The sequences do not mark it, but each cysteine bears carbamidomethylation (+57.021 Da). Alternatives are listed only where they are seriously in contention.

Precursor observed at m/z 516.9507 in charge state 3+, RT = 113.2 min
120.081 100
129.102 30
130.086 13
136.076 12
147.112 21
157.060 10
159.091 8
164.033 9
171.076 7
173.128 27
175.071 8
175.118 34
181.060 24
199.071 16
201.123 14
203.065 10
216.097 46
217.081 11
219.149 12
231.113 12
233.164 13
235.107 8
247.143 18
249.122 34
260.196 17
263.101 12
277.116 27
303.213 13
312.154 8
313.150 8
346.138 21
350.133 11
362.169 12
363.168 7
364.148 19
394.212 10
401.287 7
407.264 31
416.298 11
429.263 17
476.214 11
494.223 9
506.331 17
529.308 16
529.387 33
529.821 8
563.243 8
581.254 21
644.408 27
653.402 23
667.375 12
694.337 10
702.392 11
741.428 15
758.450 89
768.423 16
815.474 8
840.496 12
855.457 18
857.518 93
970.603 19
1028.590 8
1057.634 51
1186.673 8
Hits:
* SQFESIVNDLIKR | 99%
PTMs: none
Formula: C68H113N19O22
Theoretical neutral mass: 1547.8308 Da
Error: -0.3 ppm
Bond coverage: 10 of 12
Taxon: Mytilus edulis
Precursor neutral mass: 1547.830 Da
Peak identities: {"120.081": "imm. F", "173.128": "int(SI-CO)", "175.118": "y1", "199.071": "b2-NH3", "201.123": "int(SI)", "216.097": "b2", "217.081": "int(ES)", "249.122": "int(FE-CO)", "277.116": "int(FE)", "303.213": "y2", "346.138": "b3-NH3", "363.168": "b3", "364.148": "int(FES)", "416.298": "y3", "429.263": "y7(2+)", "644.408": "y5", "667.375": "y11(2+)", "741.428": "y6-NH3", "758.450": "y6", "840.496": "y7-NH3", "857.518": "y7", "970.603": "y8", "1057.634": "y9", "1186.673": "y10"}

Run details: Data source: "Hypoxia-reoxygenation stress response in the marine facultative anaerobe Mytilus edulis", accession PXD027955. Taxonomy: Mytilus edulis. Recorded for this sample: material: digestive gland mitochondria; extract: phosphoprotein enrichment; treatment: hypoxia-reoxygenation (10 min anoxia, 15 min reoxygenation). The peptides come from proteins digested with trypsin. Acquisition instrument: Q Exactive.